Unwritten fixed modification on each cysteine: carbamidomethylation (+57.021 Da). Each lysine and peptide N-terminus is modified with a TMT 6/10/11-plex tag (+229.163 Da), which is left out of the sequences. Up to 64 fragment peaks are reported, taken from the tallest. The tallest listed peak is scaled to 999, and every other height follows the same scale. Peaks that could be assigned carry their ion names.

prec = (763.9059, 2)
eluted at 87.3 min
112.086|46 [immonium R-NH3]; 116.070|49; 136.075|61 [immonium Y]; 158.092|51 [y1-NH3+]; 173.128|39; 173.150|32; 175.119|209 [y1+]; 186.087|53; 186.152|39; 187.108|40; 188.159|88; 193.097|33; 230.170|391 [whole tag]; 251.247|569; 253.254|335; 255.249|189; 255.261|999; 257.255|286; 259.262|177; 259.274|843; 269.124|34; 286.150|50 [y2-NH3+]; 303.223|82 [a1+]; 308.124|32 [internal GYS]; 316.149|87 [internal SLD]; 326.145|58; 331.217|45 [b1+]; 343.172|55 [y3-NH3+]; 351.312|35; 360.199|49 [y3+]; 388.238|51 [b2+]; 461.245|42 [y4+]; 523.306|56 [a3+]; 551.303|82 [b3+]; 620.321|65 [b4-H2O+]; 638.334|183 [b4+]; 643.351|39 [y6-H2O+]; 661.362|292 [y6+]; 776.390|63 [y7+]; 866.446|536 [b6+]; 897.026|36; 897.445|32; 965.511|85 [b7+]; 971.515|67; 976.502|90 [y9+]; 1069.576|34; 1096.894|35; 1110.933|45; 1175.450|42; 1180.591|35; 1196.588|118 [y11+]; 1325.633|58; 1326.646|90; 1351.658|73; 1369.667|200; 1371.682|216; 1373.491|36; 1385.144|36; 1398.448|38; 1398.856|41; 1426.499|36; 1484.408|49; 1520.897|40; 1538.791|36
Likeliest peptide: TGYSLDVTTGQR
Estimated confidence: firm
Runners-up: none
Mods: only the fixed ones
Formula: C62[13C]4H108N17[15N]O23
Calculated mass: 1525.7939 Da
Precursor error: +2.2 ppm
Intensity explained: 36%
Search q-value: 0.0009
Protein match: Heterogeneous nuclear ribonucleoprotein R (MGAL_10B033442, A0A8B6EPK5)
Protein positions: 127-138
Species: Mytilus galloprovincialis
Order taken from the database: G10-Q11

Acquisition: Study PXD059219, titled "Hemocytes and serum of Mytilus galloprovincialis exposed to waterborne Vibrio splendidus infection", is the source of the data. The analysed material came from Mytilus galloprovincialis. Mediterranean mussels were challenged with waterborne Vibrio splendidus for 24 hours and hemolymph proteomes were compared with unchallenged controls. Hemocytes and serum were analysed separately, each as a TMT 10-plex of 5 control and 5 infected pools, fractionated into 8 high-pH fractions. Hemolymph pools centrifuged into hemocytes and serum; urea/thiourea/CHAPS lysis, acetone precipitation, TCEP/IAA, trypsin digestion; TMT-10plex labelling (5 control, 5 infected), high-pH reversed-phase fractionation into 8 fractions; nanoLC-MS/MS on LTQ-Orbitrap Elite. Recorded for this sample: run type: fraction series; material: hemocytes; tmt mix: 5 control and 5 Vibrio splendidus infected pools; fraction: high pH fraction 4. The proteins had been digested by trypsin. The data come from LTQ Orbitrap Elite.